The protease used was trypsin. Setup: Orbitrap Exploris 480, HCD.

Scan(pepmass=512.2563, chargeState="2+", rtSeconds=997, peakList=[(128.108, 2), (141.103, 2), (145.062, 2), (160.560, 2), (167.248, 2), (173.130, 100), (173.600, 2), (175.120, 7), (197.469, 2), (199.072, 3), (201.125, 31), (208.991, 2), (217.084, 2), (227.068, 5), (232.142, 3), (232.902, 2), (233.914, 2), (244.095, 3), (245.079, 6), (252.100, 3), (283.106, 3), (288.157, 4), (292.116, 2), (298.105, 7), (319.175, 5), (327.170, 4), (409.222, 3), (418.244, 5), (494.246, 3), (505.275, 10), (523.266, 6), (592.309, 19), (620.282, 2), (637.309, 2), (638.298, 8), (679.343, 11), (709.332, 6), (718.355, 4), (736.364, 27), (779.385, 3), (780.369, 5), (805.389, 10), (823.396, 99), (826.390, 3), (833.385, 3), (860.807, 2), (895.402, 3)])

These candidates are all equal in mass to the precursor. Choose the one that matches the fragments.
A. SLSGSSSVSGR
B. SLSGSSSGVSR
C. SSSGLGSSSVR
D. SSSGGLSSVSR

A: SLSGSSSVSGR. Matched fragment ions of the b and y series: 11 for A, 9 for B, 2 for C and 1 for D.

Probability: 0.99
Identified fragments:
145.062  int. SG
173.130  a2
175.120  y1
201.125  b2
232.142  y2
288.157  b3
319.175  y3
327.170  b4-H2O
418.244  y4
505.275  y5
592.309  y6
679.343  y7
718.355  y8-H2O
736.364  y8
805.389  y9-H2O
823.396  y9